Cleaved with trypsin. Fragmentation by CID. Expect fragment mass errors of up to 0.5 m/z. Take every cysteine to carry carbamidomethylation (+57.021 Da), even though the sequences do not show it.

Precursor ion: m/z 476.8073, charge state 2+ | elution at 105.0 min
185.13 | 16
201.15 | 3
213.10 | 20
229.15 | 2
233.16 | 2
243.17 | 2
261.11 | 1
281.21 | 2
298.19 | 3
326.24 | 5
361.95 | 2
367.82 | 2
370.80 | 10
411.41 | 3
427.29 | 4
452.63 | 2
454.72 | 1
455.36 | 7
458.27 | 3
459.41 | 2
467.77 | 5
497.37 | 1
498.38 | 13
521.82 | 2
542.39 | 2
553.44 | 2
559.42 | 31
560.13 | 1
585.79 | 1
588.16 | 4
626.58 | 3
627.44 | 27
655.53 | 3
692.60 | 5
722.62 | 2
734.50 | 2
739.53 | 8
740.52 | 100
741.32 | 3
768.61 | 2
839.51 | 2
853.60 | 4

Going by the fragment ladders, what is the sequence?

Since the precursor at m/z 476.8073 has charge 2+, its neutral mass is 951.600 Da.

y fragments, read from the C-terminus, starting with one water and one proton (19.018):
y ion 411.41: +392.39 = a gap, left open
y ion 498.38: +86.97 = S
y ion 627.44: +129.06 = E
y ion 740.52: +113.08 = L/I
y ion 853.60: +113.08 = L/I
MH+ - last y ion: 99.01 = V

b ladder (N-terminus first), start = proton (1.007):
b2 213.10: +212.09 = a gap (could be D + P, or L/I + V, in either order)
b3 326.24: +113.14 = L/I
b4 455.36: +129.12 = E
b5 542.39: +87.03 = S
b6 655.53: +113.14 = L/I
b7 768.61: +113.08 = L/I
Last b ion to MH+ minus water: 165.99 = a gap, left open

Together the steps give VLLESLL{165.99}, with each open stretch written as its mass. I and L are not distinguished.

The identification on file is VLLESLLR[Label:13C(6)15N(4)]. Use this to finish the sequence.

The gap of 165.99 is R[Label:13C(6)15N(4)], calculated 166.109.
Its calculated mass is 951.599 Da, and the precursor gives 951.600.

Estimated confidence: near certain
Peak assignments: 185.13: y1 or a2; 213.10: b2; 281.21: y2-NH3; 326.24: b3; 370.80: y6(2+); 411.41: y3; 455.36: b4; 498.38: y4; 542.39: b5; 627.44: y5; 655.53: b6; 722.62: y6-H2O; 740.52: y6; 768.61: b7; 853.60: y7